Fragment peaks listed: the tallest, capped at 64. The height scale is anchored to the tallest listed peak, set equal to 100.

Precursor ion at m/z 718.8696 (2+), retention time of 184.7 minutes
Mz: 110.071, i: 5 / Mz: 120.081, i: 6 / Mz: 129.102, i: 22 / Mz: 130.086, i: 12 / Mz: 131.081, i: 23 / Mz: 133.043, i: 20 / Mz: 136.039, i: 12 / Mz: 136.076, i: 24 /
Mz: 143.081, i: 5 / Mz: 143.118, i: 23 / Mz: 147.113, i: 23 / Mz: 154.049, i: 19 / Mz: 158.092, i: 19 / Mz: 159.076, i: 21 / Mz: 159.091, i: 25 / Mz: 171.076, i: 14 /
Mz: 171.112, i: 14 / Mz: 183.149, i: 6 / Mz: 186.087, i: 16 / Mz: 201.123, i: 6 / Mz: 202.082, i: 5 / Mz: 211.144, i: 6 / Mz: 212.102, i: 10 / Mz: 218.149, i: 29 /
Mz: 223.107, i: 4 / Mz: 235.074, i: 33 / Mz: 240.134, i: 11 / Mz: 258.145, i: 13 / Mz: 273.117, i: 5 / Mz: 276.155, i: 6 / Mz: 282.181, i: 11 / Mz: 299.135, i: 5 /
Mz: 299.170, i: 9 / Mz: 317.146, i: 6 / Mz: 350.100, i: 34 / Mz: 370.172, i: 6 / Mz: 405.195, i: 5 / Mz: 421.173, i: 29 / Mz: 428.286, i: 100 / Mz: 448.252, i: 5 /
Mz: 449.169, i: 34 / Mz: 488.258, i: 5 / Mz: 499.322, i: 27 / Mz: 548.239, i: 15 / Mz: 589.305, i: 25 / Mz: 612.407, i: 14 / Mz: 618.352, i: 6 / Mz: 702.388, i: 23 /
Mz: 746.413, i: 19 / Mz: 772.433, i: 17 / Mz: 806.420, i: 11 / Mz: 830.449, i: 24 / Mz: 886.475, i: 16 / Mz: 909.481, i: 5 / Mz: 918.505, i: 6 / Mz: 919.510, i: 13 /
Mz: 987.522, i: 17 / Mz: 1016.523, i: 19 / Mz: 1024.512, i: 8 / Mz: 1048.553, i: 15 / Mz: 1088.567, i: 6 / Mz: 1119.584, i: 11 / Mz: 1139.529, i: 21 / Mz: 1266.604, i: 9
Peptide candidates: {"AVSYWQITANAGR": "99%"}
PTMs: none; Formula: C64H97N19O19; Theoretical neutral mass: 1435.7208 Da; Share of listed intensity explained: 23%; Backbone bonds with an ion: 7 of 12; From protein: Peptidase S1 domain-containing protein (TRIADDRAFT_63128, B3S5K1); Observed mass: 1435.725 Da; Order not fixed by the main ion series: A1-V2, A9-R13
Ions assigned:
mz,ion
488.258,y5
589.305,y6
702.388,y7
830.449,y8
1016.523,y9
1266.604,y11
171.112,b2
258.145,b3
158.092,y1-NH3
240.134,b3-H2O
143.118,a2
136.076,imm. Y
159.091,imm. W
Probable co-eluting peptide: SM[Oxidation]DVVSNASC[Carbamidomethyl]TTNC[Carbamidomethyl]LAPLAK, charge 3, m/z 719.00; its peaks: y1 147.113, y2 218.149, b2 235.074, b3 350.100, y4 428.286, b4 449.169, y5 499.322, b5 548.239, y6 612.407, y7 772.433, y8 886.475, y9 987.522, y10 1088.567

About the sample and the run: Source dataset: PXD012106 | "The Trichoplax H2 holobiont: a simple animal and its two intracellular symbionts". organism=Trichoplax sp. H2. Recorded for this sample: material: whole animals. Digestion was done with trypsin. Which instrument and fragmentation? Q Exactive and HCD.